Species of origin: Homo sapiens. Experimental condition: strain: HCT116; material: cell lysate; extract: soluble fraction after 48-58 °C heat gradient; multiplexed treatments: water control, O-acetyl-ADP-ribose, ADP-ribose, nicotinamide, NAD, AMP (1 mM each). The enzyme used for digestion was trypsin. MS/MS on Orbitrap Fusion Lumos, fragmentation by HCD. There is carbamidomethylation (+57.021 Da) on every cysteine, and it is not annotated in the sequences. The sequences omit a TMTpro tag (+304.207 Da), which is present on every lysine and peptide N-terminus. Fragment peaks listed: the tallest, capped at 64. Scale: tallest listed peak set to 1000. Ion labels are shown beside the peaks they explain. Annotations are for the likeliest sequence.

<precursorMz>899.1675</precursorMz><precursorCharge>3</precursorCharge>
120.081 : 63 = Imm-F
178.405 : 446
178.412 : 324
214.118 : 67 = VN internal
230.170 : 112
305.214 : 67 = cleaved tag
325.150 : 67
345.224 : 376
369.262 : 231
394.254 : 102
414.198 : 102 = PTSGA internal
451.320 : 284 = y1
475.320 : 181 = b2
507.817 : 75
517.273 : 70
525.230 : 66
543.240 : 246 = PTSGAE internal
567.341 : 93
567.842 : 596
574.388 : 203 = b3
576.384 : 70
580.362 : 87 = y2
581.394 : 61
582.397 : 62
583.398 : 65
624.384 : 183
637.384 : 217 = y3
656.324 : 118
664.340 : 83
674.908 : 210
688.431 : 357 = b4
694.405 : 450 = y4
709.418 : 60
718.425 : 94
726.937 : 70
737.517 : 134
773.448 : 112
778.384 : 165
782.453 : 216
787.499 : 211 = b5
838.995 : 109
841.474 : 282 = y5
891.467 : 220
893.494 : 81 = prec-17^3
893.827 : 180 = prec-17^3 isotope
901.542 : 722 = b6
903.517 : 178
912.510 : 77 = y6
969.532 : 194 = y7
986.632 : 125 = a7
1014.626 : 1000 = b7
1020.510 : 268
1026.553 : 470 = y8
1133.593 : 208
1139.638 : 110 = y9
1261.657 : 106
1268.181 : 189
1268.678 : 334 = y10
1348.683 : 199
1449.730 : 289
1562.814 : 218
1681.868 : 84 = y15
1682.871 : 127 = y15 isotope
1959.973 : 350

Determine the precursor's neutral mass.
Take the m/z, subtract 1.00728, multiply what remains by 3, and you get 2694.481 Da.

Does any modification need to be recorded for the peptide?
No, there is none to report.

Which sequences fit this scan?
GIVNVNIPTSGAEIGGAFGGEK - near certain

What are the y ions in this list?
y1, y2, y3, y4, y5, y6, y7, y8, y9, y10 and y15.

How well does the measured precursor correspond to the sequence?
By calculation the m/z is 899.1685, which means an error of -1.2 ppm.

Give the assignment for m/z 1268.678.
m/z: 1268.678 | Ion: y10 | Description: the last 10 residues (EIGGAFGGEK), charge 1+